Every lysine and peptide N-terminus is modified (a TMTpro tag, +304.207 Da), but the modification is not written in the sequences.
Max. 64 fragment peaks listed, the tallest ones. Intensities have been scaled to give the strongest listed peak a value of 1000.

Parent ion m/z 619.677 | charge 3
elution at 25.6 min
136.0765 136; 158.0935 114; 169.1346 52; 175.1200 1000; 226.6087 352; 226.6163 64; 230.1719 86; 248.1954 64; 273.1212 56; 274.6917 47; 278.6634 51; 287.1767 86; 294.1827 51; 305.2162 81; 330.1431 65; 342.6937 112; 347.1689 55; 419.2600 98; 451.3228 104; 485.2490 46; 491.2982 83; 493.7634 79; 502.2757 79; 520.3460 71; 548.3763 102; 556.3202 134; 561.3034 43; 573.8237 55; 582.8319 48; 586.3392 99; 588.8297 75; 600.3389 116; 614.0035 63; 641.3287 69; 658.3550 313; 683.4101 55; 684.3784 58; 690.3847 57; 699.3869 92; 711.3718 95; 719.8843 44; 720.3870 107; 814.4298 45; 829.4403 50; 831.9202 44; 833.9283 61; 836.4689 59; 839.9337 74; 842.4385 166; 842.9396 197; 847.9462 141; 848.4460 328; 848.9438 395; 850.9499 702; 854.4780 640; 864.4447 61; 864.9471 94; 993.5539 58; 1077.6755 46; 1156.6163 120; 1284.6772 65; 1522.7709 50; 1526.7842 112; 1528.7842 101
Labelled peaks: y1 at 175.1200, y3 at 347.1689, y5 at 561.3034, y6 at 658.3550, y8 at 854.4780, y12++ at 719.8843, b1 at 419.2600, b2 at 556.3202, b2++ at 278.6634, b3 at 684.3784, b3++ at 342.6937, b5++ at 502.2757, b7++ at 600.3389, b9++ at 699.3869, y1-NH3 at 158.0935, y2-NH3 at 273.1212, y3-NH3 at 330.1431, y6-NH3 at 641.3287, y8-H2O at 836.4689, y9-NH3 at 993.5539, y10-NH3 at 1156.6163, y11-NH3 at 1284.6772, y12-NH3++ at 711.3718, b4-H2O at 829.4403, b5-NH3++ at 493.7634, b9-H2O++ at 690.3847, parent-NH3+++ at 614.0035, internal-PVP at 294.1827, Y immonium at 136.0765, cleaved tag at 305.2162
Leading candidate: NHQYRPVPTLGDR (confident, 99%)
Mods: only the fixed ones
Monoisotopic mass: 1855.9978 Da
Bonds covered: 9 of 12
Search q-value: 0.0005
From protein: Glycoprotein m6b (Gpm6b, A2AEG6)
Protein positions: 41-53
Species: Mus musculus
Neutral mass: 1856.009 Da

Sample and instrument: The origin of the sample is Mus musculus. The study examines how protein solubility changes in mouse neocortex during aging, profiling the insoluble proteome (insolubilome) as a readout of proteostasis. Neocortex tissue fractions from mice of different ages were labelled with 18-plex TMT, pooled and fractionated, so every run contains all conditions. The protein sample was treated with trypsin for digestion. Fragmentation was carried out by HCD, with Orbitrap Exploris 480 as the instrument.